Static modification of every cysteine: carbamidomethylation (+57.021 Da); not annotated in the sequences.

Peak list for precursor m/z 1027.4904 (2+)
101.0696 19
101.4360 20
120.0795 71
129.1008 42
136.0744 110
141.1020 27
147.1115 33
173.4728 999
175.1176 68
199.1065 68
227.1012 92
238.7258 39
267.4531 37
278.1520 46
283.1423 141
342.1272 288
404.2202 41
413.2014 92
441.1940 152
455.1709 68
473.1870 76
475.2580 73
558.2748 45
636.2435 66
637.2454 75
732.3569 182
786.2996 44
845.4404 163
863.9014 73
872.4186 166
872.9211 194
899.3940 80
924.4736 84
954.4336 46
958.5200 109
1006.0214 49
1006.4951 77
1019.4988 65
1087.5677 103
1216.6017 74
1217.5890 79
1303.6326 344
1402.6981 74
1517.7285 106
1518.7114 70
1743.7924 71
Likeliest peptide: FYPEDVSEELIQEATQR (0.99)
Mods: none
Mass error: +1.1 ppm
Intensity explained: 51%
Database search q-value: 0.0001
Annotation:
  101.0696 immonium Q
  120.0795 immonium F
  136.0744 immonium Y
  175.1176 y1
  283.1423 a2
  342.1272 int PED
  404.2202 y3
  441.1940 int PEDV
  475.2580 y4
  732.3569 y6
  845.4404 y7
  863.9014 y15-NH3^2
  872.4186 y15^2
  872.9211 y15^2 iso1
  958.5200 y8
  1087.5677 y9
  1216.6017 y10
  1303.6326 y11
  1402.6981 y12
  1517.7285 y13

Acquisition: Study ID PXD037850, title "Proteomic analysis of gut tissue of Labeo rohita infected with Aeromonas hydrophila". This one is from Labeo rohita. Experimental condition: material: intestine tissue; treatment: vehicle (PBS injection); time: 48 hours post infection. Cleaved with trypsin. Tandem mass spectra were obtained on Orbitrap Fusion by means of HCD fragmentation.